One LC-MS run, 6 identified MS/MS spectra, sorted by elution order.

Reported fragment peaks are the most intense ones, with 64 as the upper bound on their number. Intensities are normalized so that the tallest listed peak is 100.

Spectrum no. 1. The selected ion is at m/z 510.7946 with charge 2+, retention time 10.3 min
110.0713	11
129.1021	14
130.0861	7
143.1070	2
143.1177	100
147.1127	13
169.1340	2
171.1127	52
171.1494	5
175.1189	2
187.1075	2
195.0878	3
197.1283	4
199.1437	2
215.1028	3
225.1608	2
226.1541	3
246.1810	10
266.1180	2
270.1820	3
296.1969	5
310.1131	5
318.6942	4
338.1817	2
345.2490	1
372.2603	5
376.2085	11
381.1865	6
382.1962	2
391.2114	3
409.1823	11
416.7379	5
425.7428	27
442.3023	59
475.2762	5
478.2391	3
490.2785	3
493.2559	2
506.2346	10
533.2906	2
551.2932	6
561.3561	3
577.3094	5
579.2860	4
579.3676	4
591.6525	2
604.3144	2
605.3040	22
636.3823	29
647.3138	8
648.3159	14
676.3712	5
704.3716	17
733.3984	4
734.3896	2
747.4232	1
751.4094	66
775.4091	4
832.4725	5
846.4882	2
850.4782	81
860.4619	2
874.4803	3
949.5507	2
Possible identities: {"AVVDGHPVVK": "99%"}
Fragment ions: 143.1177: a2; 850.4782: y8; 751.4094: y7; 442.3023: y4; 171.1127: b2; 636.3823: y6; 425.7428: y8++; 129.1021: y1-H2O; 147.1127: y1; 409.1823: int(VDGH); 376.2085: y7++; 110.0713: immonium H; 246.1810: y2; 130.0861: y1-NH3; 551.2932: a6; 475.2762: y9++; 416.7379: y8-H2O++; 832.4725: y8-H2O; 310.1131: int(DGH); 296.1969: int(PVV); 171.1494: int(VV-CO); 775.4091: b8; 197.1283: int(PV); 318.6942: y6++; 579.2860: b6; 733.3984: y7-H2O; 215.1028: int(VD); 195.0878: int(GH); 270.1820: b3; 874.4803: b9; 391.2114: int(GHPV); 187.1075: int(VD-CO); 199.1437: int(VV); 734.3896: y7-NH3; 169.1340: int(PV-CO); 846.4882: a9; 949.5507: y9; 345.2490: y3

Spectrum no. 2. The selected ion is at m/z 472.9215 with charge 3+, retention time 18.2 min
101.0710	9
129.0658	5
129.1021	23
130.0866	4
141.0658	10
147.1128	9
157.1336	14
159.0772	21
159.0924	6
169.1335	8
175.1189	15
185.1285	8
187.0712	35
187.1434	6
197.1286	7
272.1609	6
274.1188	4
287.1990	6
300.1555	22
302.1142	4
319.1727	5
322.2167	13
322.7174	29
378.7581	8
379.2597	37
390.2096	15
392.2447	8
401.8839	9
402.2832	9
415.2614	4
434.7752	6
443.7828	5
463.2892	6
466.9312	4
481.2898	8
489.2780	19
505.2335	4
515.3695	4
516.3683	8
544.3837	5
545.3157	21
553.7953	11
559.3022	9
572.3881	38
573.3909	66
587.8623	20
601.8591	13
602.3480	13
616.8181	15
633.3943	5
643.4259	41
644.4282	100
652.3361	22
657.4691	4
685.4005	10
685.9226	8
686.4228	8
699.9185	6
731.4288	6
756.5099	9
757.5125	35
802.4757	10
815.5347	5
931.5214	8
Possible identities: {"LADWEAKQSQLK": "99%"}
Fragment ions: 129.1021: y1-H2O; 652.3361: y11++; 300.1555: b3; 616.8181: y10++; 157.1336: a2; 802.4757: y7; 101.0710: immonium Q; 147.1128: y1; 559.3022: y9++; 185.1285: b2; 931.5214: y8; 159.0924: immonium W; 272.1609: a3; 130.0866: y1-NH3

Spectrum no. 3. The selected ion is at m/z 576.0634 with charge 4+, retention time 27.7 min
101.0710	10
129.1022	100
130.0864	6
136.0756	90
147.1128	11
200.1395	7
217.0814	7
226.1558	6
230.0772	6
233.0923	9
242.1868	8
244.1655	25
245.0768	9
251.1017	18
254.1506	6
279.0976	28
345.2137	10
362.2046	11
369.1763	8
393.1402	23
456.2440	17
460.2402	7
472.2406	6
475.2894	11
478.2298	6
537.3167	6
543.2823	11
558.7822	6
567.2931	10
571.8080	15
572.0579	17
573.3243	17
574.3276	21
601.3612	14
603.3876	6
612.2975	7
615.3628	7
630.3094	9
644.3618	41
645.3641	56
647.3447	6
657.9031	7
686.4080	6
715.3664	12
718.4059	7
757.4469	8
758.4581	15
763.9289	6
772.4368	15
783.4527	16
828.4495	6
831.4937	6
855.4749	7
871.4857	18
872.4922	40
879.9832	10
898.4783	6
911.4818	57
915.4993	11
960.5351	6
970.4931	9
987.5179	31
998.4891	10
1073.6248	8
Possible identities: {"KVDEASQNDIKLELDKLSQK": "99%"}
Fragment ions: 129.1022: y1-H2O; 572.0579: p-NH3++++ M+1; 571.8080: p-NH3++++; 772.4368: y13++; 601.3612: y10++; 362.2046: y3; 543.2823: b5; 915.4993: y16++; 475.2894: y4; 147.1128: y1; 879.9832: y15++; 101.0710: immonium Q; 630.3094: b6; 1073.6248: y9; 657.9031: y11++; 718.4059: y6; 612.2975: b6-H2O; 537.3167: y9++; 960.5351: y8; 831.4937: y7; 763.9289: y13-NH3++; 603.3876: y5; 647.3447: b17+++; 130.0864: y1-NH3; 472.2406: b4

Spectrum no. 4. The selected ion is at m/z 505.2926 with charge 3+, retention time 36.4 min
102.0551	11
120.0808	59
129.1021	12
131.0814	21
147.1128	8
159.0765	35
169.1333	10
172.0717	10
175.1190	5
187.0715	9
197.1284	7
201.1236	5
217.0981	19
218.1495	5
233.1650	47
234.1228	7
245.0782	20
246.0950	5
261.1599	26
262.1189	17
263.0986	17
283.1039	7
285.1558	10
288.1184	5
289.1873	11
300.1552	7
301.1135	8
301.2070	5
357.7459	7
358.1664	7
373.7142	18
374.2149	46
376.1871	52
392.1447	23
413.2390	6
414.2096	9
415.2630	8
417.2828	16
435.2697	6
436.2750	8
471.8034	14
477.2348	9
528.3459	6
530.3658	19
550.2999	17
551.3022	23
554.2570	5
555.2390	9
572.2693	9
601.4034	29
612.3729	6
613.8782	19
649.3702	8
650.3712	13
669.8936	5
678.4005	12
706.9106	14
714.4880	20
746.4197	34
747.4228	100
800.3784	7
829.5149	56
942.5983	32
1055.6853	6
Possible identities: {"TGEGNLLDLAIKAAK": "99%"}
Fragment ions: 829.5149: y8; 159.0765: b2; 942.5983: y9; 601.4034: y6; 131.0814: a2; 714.4880: y7; 530.3658: y5; 613.8782: y12++; 417.2828: y4; 471.8034: y9++; 706.9106: y14++; 129.1021: y1-H2O; 678.4005: y13++; 289.1873: y3; 102.0551: immonium E; 285.1558: int(GNL); 572.2693: b6; 555.2390: b6-NH3; 301.1135: int(EGN); 415.2630: y8++; 147.1128: y1; 357.7459: y7++; 800.3784: b8; 283.1039: int(EGN-H2O); 300.1552: int(DLA); 1055.6853: y10; 528.3459: y10++; 413.2390: int(LDLA); 288.1184: b3; 218.1495: y2; 554.2570: b6-H2O; 201.1236: y2-NH3; 301.2070: y6++
Further peaks fit a co-eluting peptide: FNPVDFIR/2 at m/z 504.27, with 175.1190: y1; 262.1189: b2; 435.2697: y3; 550.2999: y4; 649.3702: y5; 746.4197: y6

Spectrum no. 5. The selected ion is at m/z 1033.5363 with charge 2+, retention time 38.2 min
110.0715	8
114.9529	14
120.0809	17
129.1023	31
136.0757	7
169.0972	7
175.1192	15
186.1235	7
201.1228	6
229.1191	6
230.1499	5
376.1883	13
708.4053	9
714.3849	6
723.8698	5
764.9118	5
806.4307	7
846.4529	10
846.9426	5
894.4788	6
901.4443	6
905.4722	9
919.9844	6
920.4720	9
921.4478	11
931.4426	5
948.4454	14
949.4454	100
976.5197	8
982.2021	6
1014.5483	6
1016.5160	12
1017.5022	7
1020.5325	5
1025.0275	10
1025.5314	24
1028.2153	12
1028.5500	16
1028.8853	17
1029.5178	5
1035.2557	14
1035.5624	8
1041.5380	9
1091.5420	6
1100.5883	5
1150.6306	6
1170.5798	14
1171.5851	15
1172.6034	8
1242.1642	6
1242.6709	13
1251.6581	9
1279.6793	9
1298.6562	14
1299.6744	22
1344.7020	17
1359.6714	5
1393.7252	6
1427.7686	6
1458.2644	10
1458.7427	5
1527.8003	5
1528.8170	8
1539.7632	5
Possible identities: {"DLFYTKKEFADLVSYAR": "99%"}
Fragment ions: 1025.5314: b8; 120.0809: immonium F; 1171.5851: y10 M+1; 175.1192: y1; 1170.5798: y10; 376.1883: b3; 1025.0275: p-NH3++; 1041.5380: y9; 708.4053: y6; 1172.6034: b9; 136.0757: immonium Y; 229.1191: b2; 201.1228: a2; 894.4788: y8; 1527.8003: y13

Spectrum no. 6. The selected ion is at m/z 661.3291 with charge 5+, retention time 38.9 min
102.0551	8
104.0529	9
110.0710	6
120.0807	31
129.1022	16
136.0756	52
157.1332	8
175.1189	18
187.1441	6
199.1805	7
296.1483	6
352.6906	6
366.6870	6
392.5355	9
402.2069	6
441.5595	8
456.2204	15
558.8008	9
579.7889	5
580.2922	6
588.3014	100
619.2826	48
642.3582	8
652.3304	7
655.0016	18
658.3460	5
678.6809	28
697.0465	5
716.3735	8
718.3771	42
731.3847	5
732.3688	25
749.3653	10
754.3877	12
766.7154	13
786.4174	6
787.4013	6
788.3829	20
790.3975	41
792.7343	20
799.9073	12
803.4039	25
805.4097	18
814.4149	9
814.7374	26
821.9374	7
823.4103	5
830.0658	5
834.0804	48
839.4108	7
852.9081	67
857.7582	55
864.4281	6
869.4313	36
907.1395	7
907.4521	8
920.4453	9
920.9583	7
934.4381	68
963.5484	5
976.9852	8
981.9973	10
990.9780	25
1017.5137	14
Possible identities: {"SRPDYLAMAARVEDEYIFPMRDASTNKR": "90%"}
Fragment ions: 588.3014: y10++; 934.4381: b8; 852.9081: b15++; 857.7582: y22+++; 136.0756: immonium Y; 834.0804: y21+++; 619.2826: b5; 718.3771: y12++; 790.3975: y20+++; 120.0807: immonium F; 803.4039: b7; 990.9780: b17++; 732.3688: b6; 788.3829: b14++; 175.1189: y1; 456.2204: b4; 766.7154: y19+++; 799.9073: y13++; 104.0529: immonium M; 392.5355: y10+++; 102.0551: immonium E; 441.5595: y11+++; 864.4281: y14++; 402.2069: b7++; 580.2922: y10-NH3++ M+1; 366.6870: b6++; 579.7889: y10-NH3++

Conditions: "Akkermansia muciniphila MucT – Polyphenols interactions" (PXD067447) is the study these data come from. Material from Akkermansia muciniphila ATCC BAA-835 was analysed. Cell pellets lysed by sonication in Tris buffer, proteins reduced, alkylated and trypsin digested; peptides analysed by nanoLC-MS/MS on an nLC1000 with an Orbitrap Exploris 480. Recorded for this sample: strain: MucT (ATCC BAA-835); material: cells; medium: basal medium; treatment: vehicle control; time: 12 h. Proteins were subjected to digestion with trypsin. The spectra come from Orbitrap Exploris 480, and fragmentation was by HCD.